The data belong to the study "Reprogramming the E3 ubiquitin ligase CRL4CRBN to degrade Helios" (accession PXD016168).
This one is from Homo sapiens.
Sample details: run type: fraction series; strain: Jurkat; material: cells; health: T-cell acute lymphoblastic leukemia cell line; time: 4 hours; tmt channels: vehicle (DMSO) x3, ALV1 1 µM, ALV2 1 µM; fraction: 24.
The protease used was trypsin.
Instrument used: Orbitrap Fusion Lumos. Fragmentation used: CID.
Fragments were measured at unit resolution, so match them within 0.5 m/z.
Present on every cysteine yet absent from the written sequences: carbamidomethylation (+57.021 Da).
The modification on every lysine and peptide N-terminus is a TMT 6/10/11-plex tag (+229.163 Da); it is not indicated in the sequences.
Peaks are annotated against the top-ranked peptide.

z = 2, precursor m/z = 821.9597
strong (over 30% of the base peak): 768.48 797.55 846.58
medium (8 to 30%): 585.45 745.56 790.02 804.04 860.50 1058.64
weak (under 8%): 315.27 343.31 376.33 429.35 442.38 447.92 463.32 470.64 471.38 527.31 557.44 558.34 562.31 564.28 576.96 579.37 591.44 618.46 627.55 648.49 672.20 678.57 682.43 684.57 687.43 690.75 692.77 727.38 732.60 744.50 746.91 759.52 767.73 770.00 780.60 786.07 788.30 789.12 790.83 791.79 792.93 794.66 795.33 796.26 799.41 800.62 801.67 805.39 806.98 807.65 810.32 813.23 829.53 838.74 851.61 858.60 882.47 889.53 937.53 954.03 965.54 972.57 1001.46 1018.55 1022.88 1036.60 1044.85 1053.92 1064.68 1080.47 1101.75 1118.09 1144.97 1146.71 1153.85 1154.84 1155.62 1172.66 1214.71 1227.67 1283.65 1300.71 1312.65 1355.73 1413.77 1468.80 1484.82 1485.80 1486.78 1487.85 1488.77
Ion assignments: y4 (579.37); y7 +PAV (846.58); y9 +PD (1058.64); y10 +N (1172.66); y11 +Q (1300.71); b1 +I (343.31); b2 +Q (471.38); b3 +N (585.45); b4 +P (682.43); b5 +D (797.55); b7 +PA (965.54); b8 +V (1064.68); b11 +YQL (1468.80); y7-NH3 (829.53); y11-NH3 (1283.65); b5-NH3 (780.60); a3 (557.44)
Best candidate: IQNPDPAVYQLR, 99%
Modified residues: only the fixed ones
Monoisotopic mass: 1641.9041 Da
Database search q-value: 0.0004
Neutral mass: 1641.905 Da